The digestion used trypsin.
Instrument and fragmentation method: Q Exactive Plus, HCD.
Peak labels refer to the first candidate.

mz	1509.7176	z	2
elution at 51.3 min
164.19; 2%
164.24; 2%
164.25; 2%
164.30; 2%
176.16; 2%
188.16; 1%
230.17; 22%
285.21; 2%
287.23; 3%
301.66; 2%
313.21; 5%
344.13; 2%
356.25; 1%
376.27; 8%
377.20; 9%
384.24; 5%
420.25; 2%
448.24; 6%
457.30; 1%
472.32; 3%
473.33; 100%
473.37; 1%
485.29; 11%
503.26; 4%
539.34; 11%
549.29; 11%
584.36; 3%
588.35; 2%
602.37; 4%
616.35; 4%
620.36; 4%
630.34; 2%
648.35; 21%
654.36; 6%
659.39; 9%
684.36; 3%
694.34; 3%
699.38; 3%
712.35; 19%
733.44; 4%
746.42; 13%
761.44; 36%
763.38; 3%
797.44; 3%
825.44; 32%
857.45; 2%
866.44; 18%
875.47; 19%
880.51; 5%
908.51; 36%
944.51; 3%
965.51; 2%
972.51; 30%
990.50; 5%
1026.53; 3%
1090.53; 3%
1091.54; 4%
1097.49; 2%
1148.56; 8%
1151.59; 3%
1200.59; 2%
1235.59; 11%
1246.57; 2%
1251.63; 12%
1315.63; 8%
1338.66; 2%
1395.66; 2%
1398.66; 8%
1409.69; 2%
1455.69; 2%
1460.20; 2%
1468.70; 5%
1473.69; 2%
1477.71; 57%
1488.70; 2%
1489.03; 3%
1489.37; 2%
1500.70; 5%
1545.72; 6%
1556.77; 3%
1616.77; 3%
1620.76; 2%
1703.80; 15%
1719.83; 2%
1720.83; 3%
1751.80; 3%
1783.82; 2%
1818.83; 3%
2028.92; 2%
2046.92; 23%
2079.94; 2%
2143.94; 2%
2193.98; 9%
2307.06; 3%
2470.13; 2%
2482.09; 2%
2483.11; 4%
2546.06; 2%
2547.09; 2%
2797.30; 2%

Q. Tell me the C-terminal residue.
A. K (lysine).

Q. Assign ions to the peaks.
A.
* 376.27 = y1
* 473.33 = y2
* 602.37 = y3
* 659.39 = y4
* 746.42 = y5
* 875.47 = y6
* 990.50 = y7
* 1091.54 = y8
* 1148.56 = y9
* 1235.59 = y10
* 1398.66 = y11
* 1545.72 = y12
* 1616.77 = y13
* 1703.80 = y14
* 1818.83 = y15
* 2046.92 = y17
* 2193.98 = y18
* 1097.49 = y18^2+
* 2307.06 = y19
* 2470.13 = y20
* 377.20 = b1
* 448.24 = b2
* 549.29 = b3
* 712.35 = b4
* 825.44 = b5
* 972.51 = b6
* 1200.59 = b8
* 1315.63 = b9
* 1473.69 = b11
* 1620.76 = b12
* 1783.82 = b13
* 2028.92 = b16
* 2143.94 = b17
* 584.36 = y3-18
* 857.45 = y6-18
* 384.24 = b2-64
* 485.29 = b3-64
* 648.35 = b4-64
* 694.34 = b4-18
* 761.44 = b5-64
* 908.51 = b6-64
* 1251.63 = b9-64
* 1338.66 = b10-64
* 1409.69 = b11-64
* 1455.69 = b11-18
* 1556.77 = b12-64
* 1719.83 = b13-64
* 2079.94 = b17-64
* 2482.09 = b21-64
* 420.25 = a2
* 684.36 = a4
* 797.44 = a5
* 944.51 = a6
* 1477.71 = parent-64^2+
* 1500.70 = parent-18^2+
* 344.13 = int PMD
* 230.17 = cleaved tag
* 1720.83 = b13-64 M+1
* 2483.11 = b21-64 M+1

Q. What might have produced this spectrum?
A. [+229.1629]-M[+15.9949]ATYIFPMDSAFYSGTDESGEPK[+229.1629] [near certain]

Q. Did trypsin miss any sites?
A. Zero missed sites.

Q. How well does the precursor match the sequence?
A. Calculated m/z: 1509.7113; error: +4.2 ppm.